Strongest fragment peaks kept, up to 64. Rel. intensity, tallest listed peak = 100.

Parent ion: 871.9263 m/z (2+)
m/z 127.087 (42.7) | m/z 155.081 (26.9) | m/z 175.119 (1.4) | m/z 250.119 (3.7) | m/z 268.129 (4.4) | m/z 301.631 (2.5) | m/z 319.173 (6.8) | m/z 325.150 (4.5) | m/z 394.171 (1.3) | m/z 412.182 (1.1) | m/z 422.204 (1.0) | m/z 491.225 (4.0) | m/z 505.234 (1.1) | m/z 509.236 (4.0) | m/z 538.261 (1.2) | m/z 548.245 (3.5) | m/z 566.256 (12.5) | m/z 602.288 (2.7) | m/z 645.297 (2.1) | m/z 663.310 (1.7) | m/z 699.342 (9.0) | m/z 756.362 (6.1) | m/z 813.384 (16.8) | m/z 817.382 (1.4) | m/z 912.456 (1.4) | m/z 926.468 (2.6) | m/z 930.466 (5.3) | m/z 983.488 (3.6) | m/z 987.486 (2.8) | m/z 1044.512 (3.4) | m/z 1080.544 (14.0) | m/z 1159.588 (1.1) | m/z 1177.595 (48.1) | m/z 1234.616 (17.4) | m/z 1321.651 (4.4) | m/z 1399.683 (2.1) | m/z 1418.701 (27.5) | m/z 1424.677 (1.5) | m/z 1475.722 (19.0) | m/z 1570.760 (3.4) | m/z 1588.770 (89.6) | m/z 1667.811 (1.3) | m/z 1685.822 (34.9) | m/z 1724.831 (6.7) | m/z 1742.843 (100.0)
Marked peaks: 175.119 is y(1) +R | 319.173 is y(3) +SG | 505.234 is y(5) +GE | 602.288 is y(6) +P | 699.342 is y(7) +P | 756.362 is y(8) +G | 813.384 is y(9) +G | 926.468 is y(10) +L | 983.488 is y(11) +G | 1080.544 is y(12) +P | 1177.595 is y(13) +P | 1234.616 is y(14) +G | 1321.651 is y(15) +S | 1418.701 is y(16) +P | 1475.722 is y(17) +G | 1588.770 is y(18) +P(ox) | 1685.822 is y(19) +P | 155.081 is b(2) +GP | 268.129 is b(3) +P(ox) | 325.150 is b(4) +G | 422.204 is b(5) +P | 509.236 is b(6) +S | 566.256 is b(7) +G | 663.310 is b(8) +P | 817.382 is b(10) +PG | 930.466 is b(11) +L | 987.486 is b(12) +G | 1044.512 is b(13) +G | 1424.677 is b(17) | 1159.588 is y(13)-H2O | 1570.760 is y(18)-H2O | 1667.811 is y(19)-H2O | 250.119 is b(3)-H2O | 491.225 is b(6)-H2O | 548.245 is b(7)-H2O | 645.297 is b(8)-H2O | 912.456 is b(11)-H2O | 127.087 is a(2) | 538.261 is a(7) | 1742.843 is prec | 412.182 is internal P(ox)GPSG
Top hit: GPP(ox)GPSGPPGLGGPPGESGR (0.90)
Mods: oxidation on P3
Mass error: -0.2 ppm
Share of listed intensity explained: 98%
Order taken from the database: G16-E17, S18-G19

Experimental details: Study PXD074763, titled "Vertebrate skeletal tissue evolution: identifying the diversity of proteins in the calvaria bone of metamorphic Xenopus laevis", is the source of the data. The sample was sourced from Xenopus laevis. Sample details: material: calvaria bone (frontoparietal); time: stage NF60 (metamorphic tadpole). Protease used: trypsin. Instrument: Q Exactive HF-X. Peaks come from MaxQuant's processed lists, in which most multiply charged fragments are given as 1+.